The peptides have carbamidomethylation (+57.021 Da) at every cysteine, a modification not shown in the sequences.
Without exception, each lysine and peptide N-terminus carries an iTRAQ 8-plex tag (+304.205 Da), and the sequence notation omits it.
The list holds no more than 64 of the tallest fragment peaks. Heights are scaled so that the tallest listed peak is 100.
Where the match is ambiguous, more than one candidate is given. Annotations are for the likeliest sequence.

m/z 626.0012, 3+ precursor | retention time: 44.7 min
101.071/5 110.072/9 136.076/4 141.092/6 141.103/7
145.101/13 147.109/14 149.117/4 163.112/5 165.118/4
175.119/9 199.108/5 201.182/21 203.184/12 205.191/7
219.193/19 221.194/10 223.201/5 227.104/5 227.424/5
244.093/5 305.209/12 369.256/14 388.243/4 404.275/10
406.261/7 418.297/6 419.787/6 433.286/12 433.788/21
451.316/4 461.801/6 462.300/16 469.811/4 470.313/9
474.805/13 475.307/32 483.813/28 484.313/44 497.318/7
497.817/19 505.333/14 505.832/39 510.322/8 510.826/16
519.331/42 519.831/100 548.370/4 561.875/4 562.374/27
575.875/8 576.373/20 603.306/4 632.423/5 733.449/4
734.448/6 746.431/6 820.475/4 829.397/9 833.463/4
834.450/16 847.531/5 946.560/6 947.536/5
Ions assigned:
y1 175.12
tag ion 305.21
b1 404.28
y5 603.31
b4 746.43
y7 829.40
b5 833.46
b6 946.56
Leading candidate: VLNDSLTPEIEADR
Conf.: strong, 90%
Alternatives: nothing close
Elemental formula: C73[13C]7H134N21[15N]O29
Precursor error: -4.0 ppm
Explained intensity: 7%
Bond coverage: 7 of 13
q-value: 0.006
Precursor neutral mass: 1874.982 Da

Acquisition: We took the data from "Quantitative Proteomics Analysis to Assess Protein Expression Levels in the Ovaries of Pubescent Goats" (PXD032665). Organism: Capra hircus. Recorded for this sample: strain: Anhui white goat; material: ovary; itraq mix: prepubertal and pubertal ovaries. The protein sample was treated with trypsin for digestion. Measurements were performed with Q Exactive HF as the instrument.